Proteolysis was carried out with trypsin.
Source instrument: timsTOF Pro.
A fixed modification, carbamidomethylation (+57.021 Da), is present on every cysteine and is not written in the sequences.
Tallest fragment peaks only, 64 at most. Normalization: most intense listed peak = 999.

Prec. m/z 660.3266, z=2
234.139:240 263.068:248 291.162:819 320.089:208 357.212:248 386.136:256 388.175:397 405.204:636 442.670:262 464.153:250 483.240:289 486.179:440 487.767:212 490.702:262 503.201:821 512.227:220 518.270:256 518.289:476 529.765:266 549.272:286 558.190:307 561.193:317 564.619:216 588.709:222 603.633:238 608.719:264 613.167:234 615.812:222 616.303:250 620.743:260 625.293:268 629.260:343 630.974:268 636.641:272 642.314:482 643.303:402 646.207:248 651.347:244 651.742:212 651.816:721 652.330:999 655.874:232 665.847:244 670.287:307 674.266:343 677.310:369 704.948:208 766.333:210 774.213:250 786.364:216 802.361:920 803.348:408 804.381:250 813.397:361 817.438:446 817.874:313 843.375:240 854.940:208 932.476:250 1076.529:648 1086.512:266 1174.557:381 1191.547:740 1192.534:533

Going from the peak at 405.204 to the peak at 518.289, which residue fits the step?
It works out to 113.085, which fits leucine or isoleucine (L/I) (residue mass 113.084).

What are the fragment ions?
234.139 → y2
291.162 → y3
388.175 → b4
405.204 → y4
486.179 → b5-NH3
503.201 → b5
518.289 → y5
529.765 → y10-H2O(2+)
651.816 → prec-NH3(2+)
802.361 → b7
817.438 → y7
932.476 → y8
1076.529 → y10
1086.512 → b10
1191.547 → y11

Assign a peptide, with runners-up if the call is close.
- KDGSDWILNGSK (confidence 99%)